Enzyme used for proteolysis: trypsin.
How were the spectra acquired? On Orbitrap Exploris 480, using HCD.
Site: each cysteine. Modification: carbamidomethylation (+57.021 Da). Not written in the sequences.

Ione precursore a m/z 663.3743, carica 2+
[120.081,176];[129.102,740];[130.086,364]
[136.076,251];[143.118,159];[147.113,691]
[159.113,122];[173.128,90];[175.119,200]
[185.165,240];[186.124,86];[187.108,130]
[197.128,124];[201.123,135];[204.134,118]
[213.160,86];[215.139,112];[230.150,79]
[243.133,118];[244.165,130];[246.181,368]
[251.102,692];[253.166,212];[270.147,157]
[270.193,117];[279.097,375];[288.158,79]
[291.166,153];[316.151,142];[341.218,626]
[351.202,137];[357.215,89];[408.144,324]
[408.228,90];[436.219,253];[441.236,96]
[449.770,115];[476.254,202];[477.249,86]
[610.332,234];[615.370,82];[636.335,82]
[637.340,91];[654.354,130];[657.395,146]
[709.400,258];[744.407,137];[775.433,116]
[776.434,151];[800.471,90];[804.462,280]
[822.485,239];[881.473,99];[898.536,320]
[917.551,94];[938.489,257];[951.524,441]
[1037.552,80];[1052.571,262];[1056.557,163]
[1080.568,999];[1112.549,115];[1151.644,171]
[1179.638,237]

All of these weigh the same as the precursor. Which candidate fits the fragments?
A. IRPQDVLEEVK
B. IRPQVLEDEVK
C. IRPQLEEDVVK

The answer is IRPQDVLEEVK, option A. Matched fragment ions of the b and y series: 10 for A, 7 for B and 6 for C.

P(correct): 0.99
Explained peaks: 129.102 is y1-H2O; 130.086 is y1-NH3; 147.113 is y1; 246.181 is y2; 253.166 is b2-NH3; 270.193 is b2; 357.215 is y3-H2O; 610.332 is b5; 709.400 is b6; 822.485 is b7; 951.524 is b8; 1052.571 is a9; 1056.557 is y9; 1080.568 is b9; 1151.644 is a10; 1179.638 is b10